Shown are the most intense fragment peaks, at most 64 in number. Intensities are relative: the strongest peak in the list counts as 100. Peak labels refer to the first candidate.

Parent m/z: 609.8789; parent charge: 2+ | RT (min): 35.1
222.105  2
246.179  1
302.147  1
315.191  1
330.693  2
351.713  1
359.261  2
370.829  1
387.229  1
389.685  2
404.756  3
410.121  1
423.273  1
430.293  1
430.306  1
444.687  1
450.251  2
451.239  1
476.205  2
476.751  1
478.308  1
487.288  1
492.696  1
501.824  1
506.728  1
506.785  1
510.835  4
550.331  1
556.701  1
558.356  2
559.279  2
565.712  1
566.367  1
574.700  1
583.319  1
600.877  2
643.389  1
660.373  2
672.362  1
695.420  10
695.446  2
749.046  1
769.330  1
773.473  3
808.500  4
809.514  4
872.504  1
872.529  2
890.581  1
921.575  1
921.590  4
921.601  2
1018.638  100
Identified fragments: 246.179 is y2+ +VK, 359.261 is y3+ +L, 430.306 is y4+ +A, 558.356 is y5+ +Q, 695.420 is y6+ +H, 808.500 is y7+ +L, 404.756 is y7++, 921.590 is y8+ +L, 1018.638 is y9+ +P, 566.367 is y10++ +I, 487.288 is b9++, 643.389 is b6-H2O+, 600.877 is p-H2O++
Call: SIPLLHQALVK (confidence 0.99)
Modified residues: none
Mass error: -5.2 ppm
Explained intensity: 68%
Bonds covered: 9 of 10
Source protein: Small ribosomal subunit protein uS2 (rpsB, B8GWS3)
Protein's organism: Caulobacter vibrioides
Neutral mass: 1217.743 Da
Order taken from the database: V10-K11

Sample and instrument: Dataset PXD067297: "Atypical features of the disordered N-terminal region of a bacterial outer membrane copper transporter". Material from Caulobacter vibrioides NA1000 was analysed. Recorded for this sample: strain: NA1000; medium: PYE. Proteins were subjected to digestion with trypsin. Instrument for these spectra: timsTOF Pro.